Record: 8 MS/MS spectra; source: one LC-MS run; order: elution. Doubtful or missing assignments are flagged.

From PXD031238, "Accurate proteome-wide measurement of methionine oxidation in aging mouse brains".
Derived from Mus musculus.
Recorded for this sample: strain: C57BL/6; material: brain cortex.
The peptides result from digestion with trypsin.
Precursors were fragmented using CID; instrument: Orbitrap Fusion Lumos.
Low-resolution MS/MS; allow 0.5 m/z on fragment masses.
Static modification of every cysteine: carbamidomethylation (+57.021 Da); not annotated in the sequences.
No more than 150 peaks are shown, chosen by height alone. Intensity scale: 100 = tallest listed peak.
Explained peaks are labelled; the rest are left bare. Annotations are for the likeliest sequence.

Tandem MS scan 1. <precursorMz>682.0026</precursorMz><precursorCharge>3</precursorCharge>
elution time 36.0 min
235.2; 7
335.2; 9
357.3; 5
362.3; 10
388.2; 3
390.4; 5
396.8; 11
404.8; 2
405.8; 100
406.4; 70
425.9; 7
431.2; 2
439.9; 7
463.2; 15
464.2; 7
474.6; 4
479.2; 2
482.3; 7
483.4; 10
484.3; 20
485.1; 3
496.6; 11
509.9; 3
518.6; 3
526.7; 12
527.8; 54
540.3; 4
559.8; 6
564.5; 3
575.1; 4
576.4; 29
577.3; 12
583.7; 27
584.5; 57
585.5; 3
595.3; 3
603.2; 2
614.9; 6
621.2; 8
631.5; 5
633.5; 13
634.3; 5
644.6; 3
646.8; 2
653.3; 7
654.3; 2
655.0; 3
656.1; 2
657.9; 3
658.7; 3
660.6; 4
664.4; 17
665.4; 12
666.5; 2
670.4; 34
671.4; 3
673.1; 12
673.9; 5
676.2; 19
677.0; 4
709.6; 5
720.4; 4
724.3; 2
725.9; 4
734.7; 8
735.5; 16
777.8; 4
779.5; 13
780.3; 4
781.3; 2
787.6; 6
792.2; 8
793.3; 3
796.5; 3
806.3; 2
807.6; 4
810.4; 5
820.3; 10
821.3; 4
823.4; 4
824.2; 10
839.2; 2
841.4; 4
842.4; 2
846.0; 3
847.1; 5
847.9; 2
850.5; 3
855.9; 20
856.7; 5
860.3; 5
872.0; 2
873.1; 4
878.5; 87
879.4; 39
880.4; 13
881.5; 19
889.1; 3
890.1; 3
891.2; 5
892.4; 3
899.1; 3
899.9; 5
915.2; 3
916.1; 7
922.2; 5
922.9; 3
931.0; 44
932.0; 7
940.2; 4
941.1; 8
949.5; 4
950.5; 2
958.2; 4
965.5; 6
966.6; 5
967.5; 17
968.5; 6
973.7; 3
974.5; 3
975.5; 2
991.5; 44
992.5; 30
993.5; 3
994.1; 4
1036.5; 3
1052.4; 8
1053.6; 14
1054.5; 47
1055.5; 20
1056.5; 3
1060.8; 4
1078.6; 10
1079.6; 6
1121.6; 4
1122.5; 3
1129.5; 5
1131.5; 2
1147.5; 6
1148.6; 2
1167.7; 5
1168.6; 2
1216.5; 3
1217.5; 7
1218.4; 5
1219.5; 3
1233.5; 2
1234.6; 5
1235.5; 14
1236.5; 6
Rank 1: unknown
Measured neutral mass: 2042.986 Da

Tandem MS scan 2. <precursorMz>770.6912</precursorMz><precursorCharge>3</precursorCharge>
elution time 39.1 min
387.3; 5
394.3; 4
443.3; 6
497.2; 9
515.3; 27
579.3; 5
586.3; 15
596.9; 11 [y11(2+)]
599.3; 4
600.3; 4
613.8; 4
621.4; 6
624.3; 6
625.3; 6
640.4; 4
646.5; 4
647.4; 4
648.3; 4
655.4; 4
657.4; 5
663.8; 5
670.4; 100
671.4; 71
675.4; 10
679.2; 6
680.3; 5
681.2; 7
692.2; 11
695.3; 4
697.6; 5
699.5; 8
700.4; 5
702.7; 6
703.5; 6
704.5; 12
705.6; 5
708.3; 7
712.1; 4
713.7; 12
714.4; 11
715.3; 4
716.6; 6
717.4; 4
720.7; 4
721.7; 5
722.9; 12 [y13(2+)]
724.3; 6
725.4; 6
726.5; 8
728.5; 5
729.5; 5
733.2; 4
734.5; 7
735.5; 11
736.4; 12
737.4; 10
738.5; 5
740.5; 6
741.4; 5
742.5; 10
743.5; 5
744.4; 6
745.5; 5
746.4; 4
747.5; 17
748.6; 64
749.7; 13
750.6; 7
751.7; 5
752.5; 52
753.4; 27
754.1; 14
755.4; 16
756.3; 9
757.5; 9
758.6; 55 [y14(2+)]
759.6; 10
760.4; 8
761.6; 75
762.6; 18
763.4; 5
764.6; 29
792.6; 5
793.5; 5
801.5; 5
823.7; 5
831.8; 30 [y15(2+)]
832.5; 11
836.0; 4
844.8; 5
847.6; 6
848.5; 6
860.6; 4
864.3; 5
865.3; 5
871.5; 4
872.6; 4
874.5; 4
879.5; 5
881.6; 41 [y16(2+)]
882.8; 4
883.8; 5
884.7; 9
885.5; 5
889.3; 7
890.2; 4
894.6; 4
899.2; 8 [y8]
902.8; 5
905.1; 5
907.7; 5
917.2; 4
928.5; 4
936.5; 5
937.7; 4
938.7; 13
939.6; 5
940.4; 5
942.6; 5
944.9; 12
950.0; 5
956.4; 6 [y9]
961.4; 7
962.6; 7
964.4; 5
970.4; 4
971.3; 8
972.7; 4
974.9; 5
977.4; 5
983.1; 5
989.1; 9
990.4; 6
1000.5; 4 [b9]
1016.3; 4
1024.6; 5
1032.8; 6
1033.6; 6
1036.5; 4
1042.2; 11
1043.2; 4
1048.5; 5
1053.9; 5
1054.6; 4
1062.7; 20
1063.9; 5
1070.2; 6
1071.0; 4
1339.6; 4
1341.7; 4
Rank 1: GLDM(+15.99)LVFAHDHVGHGQSEGER via the M+3 peak (0.35); alternatively none of these (0.65)
Measured neutral mass: 2309.052 Da (M+3 peak)

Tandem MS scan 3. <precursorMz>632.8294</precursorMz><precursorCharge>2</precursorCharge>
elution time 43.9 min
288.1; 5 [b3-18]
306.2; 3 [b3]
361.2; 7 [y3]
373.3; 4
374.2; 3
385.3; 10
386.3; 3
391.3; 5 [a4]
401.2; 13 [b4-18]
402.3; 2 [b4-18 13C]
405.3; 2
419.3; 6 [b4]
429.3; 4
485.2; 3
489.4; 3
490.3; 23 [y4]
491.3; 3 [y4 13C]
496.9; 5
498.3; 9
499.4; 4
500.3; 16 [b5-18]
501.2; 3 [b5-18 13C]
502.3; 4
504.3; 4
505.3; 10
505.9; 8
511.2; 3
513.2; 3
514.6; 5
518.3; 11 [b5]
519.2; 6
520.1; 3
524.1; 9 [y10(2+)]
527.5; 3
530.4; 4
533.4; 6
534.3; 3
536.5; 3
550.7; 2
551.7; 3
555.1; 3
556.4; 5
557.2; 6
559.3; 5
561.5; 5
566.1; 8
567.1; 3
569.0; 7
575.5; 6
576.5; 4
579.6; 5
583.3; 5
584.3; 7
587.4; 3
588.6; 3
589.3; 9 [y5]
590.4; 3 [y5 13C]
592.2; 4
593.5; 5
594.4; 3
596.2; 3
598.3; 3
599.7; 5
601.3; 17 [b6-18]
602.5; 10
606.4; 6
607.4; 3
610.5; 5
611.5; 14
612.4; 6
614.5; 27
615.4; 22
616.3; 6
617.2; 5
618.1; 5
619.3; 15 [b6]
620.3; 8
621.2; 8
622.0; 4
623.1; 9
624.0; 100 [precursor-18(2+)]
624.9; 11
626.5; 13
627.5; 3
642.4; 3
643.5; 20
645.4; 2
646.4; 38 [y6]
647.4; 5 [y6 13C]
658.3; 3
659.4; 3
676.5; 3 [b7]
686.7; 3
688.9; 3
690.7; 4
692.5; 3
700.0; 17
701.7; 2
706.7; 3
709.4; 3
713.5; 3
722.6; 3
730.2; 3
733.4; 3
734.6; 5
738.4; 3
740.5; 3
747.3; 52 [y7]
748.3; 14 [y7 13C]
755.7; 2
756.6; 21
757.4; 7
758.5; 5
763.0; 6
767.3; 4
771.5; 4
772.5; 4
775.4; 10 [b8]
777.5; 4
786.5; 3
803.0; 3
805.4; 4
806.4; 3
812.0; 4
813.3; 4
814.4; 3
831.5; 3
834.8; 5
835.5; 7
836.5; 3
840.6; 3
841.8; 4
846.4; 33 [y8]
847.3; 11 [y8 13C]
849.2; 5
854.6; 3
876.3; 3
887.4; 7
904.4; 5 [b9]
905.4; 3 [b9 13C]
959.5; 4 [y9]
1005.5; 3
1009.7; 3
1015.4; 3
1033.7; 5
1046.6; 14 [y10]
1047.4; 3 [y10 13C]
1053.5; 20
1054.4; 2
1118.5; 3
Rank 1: FASIVTGVEEGR (0.99)
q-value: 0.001
Measured neutral mass: 1263.644 Da

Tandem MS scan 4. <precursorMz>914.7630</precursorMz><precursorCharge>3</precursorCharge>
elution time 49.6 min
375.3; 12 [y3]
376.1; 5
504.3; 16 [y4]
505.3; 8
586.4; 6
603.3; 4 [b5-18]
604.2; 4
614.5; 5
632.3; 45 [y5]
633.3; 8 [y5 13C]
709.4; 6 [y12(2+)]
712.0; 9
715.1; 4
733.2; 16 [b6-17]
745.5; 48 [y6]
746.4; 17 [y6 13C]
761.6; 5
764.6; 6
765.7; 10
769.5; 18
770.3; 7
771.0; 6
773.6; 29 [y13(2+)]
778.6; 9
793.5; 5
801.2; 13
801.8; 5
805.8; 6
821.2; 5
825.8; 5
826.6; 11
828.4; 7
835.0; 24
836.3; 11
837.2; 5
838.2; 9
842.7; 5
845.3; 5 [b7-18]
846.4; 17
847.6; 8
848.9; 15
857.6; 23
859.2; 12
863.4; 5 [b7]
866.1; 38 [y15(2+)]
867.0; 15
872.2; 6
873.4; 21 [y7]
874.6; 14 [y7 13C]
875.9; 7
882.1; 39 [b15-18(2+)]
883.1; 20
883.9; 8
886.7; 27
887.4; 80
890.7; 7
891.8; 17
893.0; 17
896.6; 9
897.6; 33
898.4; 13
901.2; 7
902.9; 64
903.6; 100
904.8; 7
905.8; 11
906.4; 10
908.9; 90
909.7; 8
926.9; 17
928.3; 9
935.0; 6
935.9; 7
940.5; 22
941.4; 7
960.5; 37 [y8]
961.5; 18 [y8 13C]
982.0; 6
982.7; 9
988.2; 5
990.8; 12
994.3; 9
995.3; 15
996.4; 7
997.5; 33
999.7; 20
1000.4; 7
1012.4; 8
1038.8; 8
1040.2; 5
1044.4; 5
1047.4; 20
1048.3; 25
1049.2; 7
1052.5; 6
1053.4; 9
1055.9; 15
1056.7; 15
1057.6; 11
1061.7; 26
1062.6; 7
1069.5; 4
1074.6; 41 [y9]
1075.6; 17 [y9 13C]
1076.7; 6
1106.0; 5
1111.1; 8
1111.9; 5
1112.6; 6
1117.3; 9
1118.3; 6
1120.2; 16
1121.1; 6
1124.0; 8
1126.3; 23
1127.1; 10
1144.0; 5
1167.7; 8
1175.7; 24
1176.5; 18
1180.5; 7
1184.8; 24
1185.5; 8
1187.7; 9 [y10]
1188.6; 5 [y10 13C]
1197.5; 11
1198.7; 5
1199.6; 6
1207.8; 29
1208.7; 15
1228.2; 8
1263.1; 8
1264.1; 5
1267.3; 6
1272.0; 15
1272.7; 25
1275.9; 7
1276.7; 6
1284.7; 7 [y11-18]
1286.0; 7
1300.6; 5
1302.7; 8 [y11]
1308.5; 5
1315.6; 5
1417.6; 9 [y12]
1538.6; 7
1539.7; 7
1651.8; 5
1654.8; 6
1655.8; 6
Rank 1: QAEYEELM(+15.99)GQKDDLNSQLQESLR via the M+2 peak (0.98)
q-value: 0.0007
Source protein: GRIP1-associated protein 1 (Gripap1, Q8VD04)
Measured neutral mass: 2741.267 Da (M+2 peak)

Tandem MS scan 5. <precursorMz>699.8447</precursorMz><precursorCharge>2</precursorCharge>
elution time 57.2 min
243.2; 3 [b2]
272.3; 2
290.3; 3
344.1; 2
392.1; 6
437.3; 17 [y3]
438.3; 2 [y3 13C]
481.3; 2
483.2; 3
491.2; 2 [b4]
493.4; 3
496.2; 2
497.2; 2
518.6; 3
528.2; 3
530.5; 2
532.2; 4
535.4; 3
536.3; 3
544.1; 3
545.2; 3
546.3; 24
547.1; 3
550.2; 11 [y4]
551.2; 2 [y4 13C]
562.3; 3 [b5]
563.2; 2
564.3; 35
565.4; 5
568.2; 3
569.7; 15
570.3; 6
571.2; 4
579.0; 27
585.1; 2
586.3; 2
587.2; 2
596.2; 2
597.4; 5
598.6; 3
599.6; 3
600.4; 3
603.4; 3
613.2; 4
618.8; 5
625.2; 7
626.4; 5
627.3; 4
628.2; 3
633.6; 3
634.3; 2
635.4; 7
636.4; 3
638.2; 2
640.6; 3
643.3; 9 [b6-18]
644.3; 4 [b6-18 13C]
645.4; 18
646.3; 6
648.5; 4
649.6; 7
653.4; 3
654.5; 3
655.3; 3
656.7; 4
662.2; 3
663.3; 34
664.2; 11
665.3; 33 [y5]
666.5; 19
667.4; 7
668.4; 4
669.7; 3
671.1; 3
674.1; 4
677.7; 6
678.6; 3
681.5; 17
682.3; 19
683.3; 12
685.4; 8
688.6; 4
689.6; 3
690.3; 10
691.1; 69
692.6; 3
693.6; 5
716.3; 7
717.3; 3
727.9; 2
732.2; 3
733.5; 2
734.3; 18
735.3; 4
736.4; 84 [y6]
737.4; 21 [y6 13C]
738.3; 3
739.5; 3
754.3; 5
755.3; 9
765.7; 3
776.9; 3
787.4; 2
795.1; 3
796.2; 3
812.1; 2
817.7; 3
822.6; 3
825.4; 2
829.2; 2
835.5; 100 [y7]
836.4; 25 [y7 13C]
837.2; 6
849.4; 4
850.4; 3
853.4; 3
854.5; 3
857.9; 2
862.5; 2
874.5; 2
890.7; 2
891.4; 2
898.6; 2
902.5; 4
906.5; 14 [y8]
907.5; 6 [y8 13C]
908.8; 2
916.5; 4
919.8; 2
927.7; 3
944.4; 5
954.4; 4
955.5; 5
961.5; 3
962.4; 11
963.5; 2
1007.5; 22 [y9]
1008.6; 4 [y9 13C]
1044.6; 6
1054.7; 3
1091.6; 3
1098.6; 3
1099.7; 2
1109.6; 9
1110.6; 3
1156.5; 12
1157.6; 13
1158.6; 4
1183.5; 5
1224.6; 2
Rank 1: LEM(+15.99)TAVADIFDR via the M+2 peak (0.99)
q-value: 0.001
Source protein: Microtubule-actin cross-linking factor 1, isoforms 6/7 (Macf1, Q69ZZ9)
Measured neutral mass: 1397.675 Da (M+2 peak)

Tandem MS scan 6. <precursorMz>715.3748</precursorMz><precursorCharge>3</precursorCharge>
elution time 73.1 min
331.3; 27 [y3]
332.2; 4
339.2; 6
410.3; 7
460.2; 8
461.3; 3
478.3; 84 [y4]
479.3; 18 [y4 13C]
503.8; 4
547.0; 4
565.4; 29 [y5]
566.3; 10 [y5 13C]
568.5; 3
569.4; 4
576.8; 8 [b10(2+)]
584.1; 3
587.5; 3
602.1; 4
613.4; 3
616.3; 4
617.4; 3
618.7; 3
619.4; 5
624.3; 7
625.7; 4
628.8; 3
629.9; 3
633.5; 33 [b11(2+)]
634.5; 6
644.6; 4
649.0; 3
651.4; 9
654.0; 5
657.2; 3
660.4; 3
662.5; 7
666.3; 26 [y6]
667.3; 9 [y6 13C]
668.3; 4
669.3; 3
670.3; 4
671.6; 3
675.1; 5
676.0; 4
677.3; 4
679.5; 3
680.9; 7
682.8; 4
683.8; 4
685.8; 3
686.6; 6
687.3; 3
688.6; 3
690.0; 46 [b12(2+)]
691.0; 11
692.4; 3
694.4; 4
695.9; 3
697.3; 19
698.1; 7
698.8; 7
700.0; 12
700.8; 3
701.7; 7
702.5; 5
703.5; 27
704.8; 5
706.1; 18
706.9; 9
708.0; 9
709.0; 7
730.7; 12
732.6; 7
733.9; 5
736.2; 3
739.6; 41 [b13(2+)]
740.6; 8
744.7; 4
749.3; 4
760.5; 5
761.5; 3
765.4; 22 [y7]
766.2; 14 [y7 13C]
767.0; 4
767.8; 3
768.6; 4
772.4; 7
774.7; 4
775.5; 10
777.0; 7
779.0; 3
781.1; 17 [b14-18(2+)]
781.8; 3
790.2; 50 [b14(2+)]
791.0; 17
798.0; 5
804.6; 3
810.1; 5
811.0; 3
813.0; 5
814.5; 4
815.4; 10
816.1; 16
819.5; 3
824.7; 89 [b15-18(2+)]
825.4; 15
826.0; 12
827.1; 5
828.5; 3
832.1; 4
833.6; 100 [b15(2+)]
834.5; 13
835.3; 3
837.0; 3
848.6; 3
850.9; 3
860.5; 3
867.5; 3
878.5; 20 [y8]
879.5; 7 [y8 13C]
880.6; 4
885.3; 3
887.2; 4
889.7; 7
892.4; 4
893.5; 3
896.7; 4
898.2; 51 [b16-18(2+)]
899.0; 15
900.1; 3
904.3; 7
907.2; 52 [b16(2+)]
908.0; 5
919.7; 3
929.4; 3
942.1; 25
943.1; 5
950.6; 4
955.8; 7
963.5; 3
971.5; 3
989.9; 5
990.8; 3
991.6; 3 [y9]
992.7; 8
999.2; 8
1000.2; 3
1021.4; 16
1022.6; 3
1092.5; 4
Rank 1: SRPEFATTDFILVTSFPSK via the M+1 peak (0.99)
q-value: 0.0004
Source protein: UBX domain-containing protein 2B (Ubxn2b, Q0KL01)
Measured neutral mass: 2143.103 Da (M+1 peak)

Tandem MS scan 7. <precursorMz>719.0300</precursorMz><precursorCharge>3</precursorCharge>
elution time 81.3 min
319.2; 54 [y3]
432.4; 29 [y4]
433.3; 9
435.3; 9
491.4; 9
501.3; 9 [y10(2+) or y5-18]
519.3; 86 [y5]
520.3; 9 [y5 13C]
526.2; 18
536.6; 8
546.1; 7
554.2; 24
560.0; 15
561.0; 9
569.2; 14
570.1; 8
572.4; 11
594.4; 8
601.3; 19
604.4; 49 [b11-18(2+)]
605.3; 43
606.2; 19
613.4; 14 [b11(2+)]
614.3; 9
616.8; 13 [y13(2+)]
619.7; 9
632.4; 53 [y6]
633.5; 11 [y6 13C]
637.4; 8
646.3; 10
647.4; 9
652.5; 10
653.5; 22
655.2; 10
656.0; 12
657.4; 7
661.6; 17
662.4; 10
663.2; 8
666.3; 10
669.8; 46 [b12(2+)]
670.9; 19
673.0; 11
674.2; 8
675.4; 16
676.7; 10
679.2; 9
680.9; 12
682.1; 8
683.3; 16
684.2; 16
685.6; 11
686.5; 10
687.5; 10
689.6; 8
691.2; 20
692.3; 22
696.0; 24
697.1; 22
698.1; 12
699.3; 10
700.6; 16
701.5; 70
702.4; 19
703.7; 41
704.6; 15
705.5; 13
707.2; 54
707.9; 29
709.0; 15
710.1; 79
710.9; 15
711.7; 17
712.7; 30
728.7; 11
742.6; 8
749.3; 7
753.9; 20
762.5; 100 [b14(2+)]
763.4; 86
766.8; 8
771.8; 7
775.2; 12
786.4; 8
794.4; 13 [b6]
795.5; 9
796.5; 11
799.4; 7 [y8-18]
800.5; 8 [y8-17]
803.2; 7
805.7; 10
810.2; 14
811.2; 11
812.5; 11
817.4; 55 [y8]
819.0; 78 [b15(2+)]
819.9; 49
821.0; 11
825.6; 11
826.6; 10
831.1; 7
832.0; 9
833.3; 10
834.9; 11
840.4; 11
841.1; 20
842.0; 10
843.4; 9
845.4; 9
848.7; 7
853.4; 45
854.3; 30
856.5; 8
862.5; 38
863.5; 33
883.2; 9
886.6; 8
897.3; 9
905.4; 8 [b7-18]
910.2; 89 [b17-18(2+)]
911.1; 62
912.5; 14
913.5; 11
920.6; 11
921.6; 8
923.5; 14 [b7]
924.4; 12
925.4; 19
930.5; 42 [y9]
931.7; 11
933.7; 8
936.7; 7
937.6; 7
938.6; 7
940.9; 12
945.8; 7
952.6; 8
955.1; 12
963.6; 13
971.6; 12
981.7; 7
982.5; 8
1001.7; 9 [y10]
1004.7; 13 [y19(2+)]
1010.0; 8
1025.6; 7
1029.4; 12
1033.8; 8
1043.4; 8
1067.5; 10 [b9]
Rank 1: M(+15.99)WVTFLEGSSALNALSLN(+0.98)GK (0.95)
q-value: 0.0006
Source protein: Synaptojanin-1 (Synj1, Q8CHC4)
Measured neutral mass: 2154.068 Da

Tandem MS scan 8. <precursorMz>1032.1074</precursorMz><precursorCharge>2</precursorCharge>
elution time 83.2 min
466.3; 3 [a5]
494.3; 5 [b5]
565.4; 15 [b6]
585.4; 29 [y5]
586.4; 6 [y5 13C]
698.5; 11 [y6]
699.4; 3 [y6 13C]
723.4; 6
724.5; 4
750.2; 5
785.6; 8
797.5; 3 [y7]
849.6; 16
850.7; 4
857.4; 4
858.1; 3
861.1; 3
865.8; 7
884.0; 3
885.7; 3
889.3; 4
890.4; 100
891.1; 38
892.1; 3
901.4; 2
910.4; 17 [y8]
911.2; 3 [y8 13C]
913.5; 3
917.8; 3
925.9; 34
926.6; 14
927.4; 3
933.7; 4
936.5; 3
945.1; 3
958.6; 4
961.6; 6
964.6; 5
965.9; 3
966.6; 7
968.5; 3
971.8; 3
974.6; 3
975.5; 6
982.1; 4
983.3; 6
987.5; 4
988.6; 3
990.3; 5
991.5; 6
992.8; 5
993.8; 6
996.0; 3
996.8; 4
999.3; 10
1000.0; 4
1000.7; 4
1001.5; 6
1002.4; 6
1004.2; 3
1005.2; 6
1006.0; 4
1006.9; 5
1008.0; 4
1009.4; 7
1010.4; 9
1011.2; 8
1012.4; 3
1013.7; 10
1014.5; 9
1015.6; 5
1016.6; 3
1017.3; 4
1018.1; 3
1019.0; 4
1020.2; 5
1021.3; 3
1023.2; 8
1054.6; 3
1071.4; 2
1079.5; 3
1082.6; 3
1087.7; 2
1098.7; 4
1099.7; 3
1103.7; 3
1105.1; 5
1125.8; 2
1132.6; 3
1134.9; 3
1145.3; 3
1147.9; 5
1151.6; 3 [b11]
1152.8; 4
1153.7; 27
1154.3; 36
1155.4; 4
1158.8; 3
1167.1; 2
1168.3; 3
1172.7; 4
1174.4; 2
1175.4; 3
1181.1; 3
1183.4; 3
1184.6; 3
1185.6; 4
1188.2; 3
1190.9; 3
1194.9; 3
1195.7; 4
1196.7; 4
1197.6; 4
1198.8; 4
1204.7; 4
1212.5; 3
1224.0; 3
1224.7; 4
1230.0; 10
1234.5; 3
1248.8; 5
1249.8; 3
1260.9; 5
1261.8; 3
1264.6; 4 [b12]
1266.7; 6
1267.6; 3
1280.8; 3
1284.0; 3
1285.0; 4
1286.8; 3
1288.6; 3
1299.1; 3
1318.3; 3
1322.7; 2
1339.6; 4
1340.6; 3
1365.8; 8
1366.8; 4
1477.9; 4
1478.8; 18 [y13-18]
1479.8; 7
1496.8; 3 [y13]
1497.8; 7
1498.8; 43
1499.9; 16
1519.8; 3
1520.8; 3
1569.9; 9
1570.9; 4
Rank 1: LVAPLAPDM(+15.99)QVLVIPLLDK via the M+2 peak (0.55); alternatively none of these (0.45)
Measured neutral mass: 2062.200 Da (M+2 peak)